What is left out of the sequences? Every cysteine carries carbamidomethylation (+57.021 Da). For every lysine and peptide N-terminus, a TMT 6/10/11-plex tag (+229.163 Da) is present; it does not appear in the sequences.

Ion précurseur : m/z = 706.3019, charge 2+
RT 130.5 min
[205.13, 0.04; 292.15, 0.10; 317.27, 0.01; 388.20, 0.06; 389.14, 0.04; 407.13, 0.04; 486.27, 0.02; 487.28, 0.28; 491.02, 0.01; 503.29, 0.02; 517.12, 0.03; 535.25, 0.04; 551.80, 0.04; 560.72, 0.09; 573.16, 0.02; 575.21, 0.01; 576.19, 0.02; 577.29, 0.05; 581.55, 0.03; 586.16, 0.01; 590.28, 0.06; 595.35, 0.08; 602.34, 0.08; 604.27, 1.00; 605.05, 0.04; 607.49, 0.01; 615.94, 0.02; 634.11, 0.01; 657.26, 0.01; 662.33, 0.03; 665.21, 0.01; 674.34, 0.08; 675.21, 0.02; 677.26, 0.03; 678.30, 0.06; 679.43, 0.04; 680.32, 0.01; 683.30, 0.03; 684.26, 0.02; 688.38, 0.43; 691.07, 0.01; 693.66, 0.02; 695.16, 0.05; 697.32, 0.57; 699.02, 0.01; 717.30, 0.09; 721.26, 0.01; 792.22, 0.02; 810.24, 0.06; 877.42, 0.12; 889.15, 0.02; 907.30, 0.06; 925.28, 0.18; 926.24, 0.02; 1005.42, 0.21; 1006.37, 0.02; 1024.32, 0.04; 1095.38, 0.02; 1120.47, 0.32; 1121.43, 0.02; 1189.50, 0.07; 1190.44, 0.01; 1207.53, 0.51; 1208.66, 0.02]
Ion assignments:
mz,ion
205.13,y1
292.15,y2
407.13,y3
535.25,y4
695.16,y5
810.24,y6
925.28,y7
1024.32,y8
388.20,b2
487.28,b3
602.34,b4
717.30,b5
877.42,b6
1005.42,b7
1120.47,b8
1207.53,b9
517.12,y4-H2O
677.26,y5-H2O
678.30,y5-NH3
907.30,y7-H2O
1189.50,b9-H2O
697.32,p-H2O^2+
926.24,y7 13C
1121.43,b8 13C
1208.66,b9 13C
Best match: SAVDDCQDSW
Confidence: confident
Other possibilities: none
Error: -2.3 ppm | Cleavages seen: 8 of 9 | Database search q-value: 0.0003 | Measured neutral mass: 1410.589 Da | Specificity: one end was not made by the enzyme | Order taken from the database: S1-A2

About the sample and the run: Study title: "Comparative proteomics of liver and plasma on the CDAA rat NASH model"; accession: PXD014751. This one is from Rattus norvegicus. Sample conditions: strain: Han Wistar (RjHan:WI); time: 12 weeks on diet; diet: CDAA and CSAA animals mixed in one TMT plex. Enzymatic digestion was performed using trypsin. Recorded with CID fragmentation (instrument: Orbitrap Fusion Lumos). Fragment masses are of low resolution, good to about 0.5 m/z.